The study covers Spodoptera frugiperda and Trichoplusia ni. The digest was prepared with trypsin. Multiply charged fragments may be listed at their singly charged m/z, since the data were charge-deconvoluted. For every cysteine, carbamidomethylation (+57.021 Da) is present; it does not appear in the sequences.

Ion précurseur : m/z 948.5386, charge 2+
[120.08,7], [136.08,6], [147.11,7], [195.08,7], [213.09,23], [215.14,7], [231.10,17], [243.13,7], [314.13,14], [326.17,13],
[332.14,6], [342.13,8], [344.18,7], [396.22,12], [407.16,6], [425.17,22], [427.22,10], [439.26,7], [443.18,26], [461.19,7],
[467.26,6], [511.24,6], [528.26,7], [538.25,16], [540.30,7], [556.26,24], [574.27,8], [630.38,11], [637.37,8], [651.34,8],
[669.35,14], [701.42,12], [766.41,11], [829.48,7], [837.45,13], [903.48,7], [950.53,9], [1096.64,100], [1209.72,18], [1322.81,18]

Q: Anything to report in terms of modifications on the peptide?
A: None.

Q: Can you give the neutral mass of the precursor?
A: The value is 1895.063 Da, the product of (m/z − 1.00728) and 2.

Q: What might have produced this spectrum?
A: ETETILLPAVQAGLEALK
Assignment confidence: almost certain

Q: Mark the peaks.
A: y1 (147.11) | y6 (630.38) | y7 (701.42) | y8 (829.48) | y11 (1096.64) | y12 (1209.72) | y13 (1322.81) | b2 (231.10) | b4 (461.19) | b5 (574.27) | y11-NH3++ (540.30) | b2-H2O (213.09) | b3-H2O (342.13) | b4-H2O (443.18) | b5-H2O (556.26) | b6-H2O (669.35) | a3 (332.14) | internal TI (215.14) | internal LE (243.13) | internal ETI-H2O (326.17) | internal ETI (344.18) | internal PAVQ (396.22) | internal PAVQA (467.26)

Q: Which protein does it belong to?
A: SFRICE_019936 (SFRICE_019936, A0A2H1WSN1, Spodoptera frugiperda), residues 968 to 985 (not unique: other genes encoding it, 1).